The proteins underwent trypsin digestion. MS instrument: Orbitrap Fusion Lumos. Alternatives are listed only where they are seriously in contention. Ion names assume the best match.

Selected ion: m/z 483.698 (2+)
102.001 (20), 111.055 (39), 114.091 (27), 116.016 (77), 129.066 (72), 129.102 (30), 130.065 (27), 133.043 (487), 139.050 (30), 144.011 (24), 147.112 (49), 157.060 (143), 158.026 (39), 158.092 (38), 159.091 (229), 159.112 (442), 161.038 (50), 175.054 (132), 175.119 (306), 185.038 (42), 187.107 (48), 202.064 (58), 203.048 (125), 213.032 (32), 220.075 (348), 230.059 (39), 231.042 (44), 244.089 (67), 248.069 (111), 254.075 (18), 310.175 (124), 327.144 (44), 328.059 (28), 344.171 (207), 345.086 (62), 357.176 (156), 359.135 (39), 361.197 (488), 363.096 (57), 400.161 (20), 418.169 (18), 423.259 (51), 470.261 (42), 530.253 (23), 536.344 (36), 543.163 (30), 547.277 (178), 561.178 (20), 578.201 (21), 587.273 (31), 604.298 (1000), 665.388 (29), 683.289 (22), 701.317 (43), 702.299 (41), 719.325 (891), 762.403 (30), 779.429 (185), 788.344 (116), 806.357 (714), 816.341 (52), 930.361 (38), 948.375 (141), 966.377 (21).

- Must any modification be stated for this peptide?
  Yes, as follows: carbamidomethylation on C1.

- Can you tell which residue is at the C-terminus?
  Arginine, R.

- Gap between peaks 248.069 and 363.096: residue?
  The difference is 115.027, which corresponds to aspartate (D), residue mass 115.027.

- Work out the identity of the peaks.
  y1 = 175.12, y2 = 361.20, y3 = 547.28, y4 = 604.30, y5 = 719.33, y6 = 806.36, b2 = 248.07, b3 = 363.10, y1-17 = 158.09, y2-17 = 344.17, y3-17 = 530.25, y4-17 = 587.27, y5-18 = 701.32, y5-17 = 702.30, y6-18 = 788.34, b2-18 = 230.06, b3-18 = 345.09, a1 = 133.04, a2 = 220.08, DGW internal = 359.14, W immonium = 159.09

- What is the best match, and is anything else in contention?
  C[Carbamidomethyl]SDGWWR (0.99)